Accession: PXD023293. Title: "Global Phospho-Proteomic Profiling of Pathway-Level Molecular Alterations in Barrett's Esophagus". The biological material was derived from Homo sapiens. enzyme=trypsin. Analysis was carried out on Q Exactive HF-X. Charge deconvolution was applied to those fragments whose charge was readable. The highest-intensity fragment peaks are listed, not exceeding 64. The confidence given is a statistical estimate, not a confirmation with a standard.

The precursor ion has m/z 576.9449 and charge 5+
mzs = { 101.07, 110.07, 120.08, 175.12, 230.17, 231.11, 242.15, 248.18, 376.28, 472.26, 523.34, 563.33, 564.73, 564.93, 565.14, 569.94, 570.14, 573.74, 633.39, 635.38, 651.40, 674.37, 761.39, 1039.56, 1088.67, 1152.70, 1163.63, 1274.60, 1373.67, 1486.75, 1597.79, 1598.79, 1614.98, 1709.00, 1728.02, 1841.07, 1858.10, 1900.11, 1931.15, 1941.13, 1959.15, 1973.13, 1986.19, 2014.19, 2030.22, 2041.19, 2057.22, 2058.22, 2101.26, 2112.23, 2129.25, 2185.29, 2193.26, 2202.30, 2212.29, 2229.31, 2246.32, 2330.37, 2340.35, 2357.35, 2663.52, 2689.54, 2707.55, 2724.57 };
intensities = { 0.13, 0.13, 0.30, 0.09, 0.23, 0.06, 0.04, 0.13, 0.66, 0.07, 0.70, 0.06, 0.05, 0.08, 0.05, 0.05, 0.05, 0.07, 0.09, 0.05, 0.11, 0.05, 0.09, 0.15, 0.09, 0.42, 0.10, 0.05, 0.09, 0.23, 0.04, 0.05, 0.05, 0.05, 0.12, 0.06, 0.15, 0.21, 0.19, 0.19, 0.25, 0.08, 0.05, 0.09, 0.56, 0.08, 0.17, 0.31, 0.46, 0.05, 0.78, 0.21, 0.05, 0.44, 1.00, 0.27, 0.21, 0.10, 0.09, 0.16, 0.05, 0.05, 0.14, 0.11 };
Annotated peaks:
* 101.07 = immonium Q
* 120.08 = immonium F
* 230.17 = tag ion
* 376.28 = y1
* 523.34 = y2
* 633.39 = y3-H2O
* 651.40 = y3
* 761.39 = b5
* 1152.70 = y14-H2O^2+
* 1614.98 = b8-NH3
* 1841.07 = b10-NH3
* 1858.10 = b10
* 1931.15 = a11
* 1941.13 = b11-H2O
* 1959.15 = b11
* 2030.22 = a12
* 2041.19 = b12-NH3
* 2058.22 = b12
* 2101.26 = a13
* 2112.23 = b13-NH3
* 2129.25 = b13
* 2212.29 = b14-H2O
* 2340.35 = b15-H2O
First choice: [+229.1629]-SELSDK[+229.1629]K[+229.1629]RPETVATQFK[+229.1629] 99%
Calculated monoisotopic mass: 2879.6892 Da | Matched intensity: 61% | Cleavages seen: 8 of 16 | From protein: Unconventional myosin-Ic (MYO1C, O00159) | Location: 589-605 | Taxon: Homo sapiens | Order taken from the database: S1-D5, K6-E10